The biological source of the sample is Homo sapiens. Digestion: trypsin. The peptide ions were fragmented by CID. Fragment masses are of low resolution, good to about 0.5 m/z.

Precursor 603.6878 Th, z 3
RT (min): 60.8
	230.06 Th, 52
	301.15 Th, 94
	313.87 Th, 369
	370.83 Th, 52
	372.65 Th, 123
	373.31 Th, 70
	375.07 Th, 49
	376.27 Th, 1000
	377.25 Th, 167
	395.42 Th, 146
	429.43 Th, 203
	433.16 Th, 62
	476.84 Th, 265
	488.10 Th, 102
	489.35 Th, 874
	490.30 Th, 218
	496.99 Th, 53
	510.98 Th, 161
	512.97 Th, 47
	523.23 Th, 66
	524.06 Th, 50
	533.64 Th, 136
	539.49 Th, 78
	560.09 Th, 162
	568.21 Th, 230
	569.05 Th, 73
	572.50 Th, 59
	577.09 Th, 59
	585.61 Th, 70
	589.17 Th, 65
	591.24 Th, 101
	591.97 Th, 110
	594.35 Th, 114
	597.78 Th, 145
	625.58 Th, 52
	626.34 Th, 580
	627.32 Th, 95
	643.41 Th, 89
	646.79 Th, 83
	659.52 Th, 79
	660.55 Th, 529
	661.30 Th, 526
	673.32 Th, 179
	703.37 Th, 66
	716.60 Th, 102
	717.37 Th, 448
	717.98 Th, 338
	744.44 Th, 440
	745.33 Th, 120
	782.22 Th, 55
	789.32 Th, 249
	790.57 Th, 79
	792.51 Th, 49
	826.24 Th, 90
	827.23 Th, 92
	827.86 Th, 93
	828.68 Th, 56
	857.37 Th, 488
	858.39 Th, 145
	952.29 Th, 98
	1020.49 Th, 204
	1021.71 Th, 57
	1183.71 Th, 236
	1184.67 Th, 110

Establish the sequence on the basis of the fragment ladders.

The precursor's neutral mass is 1808.042 Da, given m/z 603.6878 and charge 3+.

y ladder (C-terminus first), start = water + proton (19.018):
y1 376.27: +357.25 = K(+229.16)
y2 489.35: +113.08 = L/I
y3 626.34: +136.99 = H
y4 789.32: +162.98 = Y
y5 952.29: +162.97 = Y
Intact peptide (MH+) less the final y ion: 856.76 = a gap, left open

From a start of one proton (1.007), the b ions read from the N-terminal end:
b(n) 673.32: +672.31 = a gap, left open
b(n) 744.44: +71.12 = A
b(n) 857.37: +112.93 = L/I
b(n) 1020.49: +163.12 = Y
b(n) 1183.71: +163.22 = Y
How far from the last b ion to MH+ minus water? 607.33 = a gap, left open

What the steps support is <672.31>ALYYHLK(+229.16); they leave the rest open. Each L may be isoleucine.

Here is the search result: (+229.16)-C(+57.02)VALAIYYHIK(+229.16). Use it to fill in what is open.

672.31 Da is (+229.16)-C(+57.02)VAL, whose residues add up to 672.383.
Whole peptide: calculated 1808.042 Da, measured 1808.042.

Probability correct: 0.99
Explained peaks:
m/z 376.27: y1
m/z 489.35: y2
m/z 626.34: y3
m/z 313.87: y3 2+
m/z 789.32: y4
m/z 395.42: y4 2+
m/z 952.29: y5
m/z 476.84: y5 2+
m/z 533.64: y6 2+
m/z 625.58: y8 2+
m/z 673.32: b4
m/z 744.44: b5
m/z 372.65: b5 2+
m/z 857.37: b6
m/z 429.43: b6 2+
m/z 1020.49: b7
m/z 510.98: b7 2+
m/z 1183.71: b8
m/z 717.37: b10 2+
m/z 660.55: b9 2+ or y9 2+
m/z 597.78: prec-H2O 3+
m/z 377.25: y1 isotope
m/z 490.30: y2 isotope
m/z 627.32: y3 isotope
m/z 745.33: b5 isotope
m/z 858.39: b6 isotope
m/z 1184.67: b8 isotope